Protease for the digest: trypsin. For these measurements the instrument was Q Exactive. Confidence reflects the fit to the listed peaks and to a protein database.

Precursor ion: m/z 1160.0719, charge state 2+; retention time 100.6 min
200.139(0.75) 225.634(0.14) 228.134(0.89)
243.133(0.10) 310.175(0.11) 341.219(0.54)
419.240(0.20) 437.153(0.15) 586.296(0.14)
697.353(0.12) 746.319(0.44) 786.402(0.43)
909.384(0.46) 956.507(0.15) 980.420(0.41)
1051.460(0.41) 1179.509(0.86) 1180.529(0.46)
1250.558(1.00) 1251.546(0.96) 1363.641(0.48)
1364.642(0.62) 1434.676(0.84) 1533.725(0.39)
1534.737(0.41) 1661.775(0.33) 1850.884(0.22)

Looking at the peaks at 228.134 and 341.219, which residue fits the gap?
The two peaks differ by 113.085; this matches leucine or isoleucine (L/I), residue mass 113.084.

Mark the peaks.
200.14  a2
228.13  b2
243.13  int LE
310.18  y2
341.22  b3
437.15  int C[+57.0215]EF
586.30  y4
697.35  b7-H2O
746.32  y5
786.40  b8
909.38  y6
956.51  b10
980.42  y7
1051.46  y8
1179.51  y10
1250.56  y11
1363.64  y12
1364.64  y12 M+1
1434.68  y13
1533.73  y14
1534.74  y14 M+1

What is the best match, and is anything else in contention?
{"NILETSGAVAIAGAAAYC[+57.0215]EFYK": 0.99}

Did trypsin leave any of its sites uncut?
No missed sites.

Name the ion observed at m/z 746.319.
At m/z 746.319 the ion is y5, which denotes the last 5 residues (CEFYK), charge 1+.